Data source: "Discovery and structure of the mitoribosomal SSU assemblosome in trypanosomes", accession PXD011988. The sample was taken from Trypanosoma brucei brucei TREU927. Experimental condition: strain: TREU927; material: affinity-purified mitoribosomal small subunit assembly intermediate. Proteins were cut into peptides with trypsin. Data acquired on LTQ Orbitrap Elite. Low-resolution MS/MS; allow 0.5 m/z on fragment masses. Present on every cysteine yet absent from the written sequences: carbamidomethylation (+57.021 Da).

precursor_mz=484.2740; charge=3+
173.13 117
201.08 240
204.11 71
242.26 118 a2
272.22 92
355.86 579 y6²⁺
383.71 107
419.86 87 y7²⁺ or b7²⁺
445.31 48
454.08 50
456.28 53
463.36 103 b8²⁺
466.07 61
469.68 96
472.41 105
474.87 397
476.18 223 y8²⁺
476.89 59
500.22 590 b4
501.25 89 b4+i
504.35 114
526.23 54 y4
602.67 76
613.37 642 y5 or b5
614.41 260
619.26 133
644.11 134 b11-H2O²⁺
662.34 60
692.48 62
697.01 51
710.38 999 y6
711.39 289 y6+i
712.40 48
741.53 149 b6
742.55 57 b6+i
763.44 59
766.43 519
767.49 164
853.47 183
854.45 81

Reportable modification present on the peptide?
No modifications to list.

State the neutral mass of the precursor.
A neutral mass of 1449.800 Da follows from (m/z − 1.00728) × 3.

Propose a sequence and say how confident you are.
RLTELKPSMFTK (prob. 99%)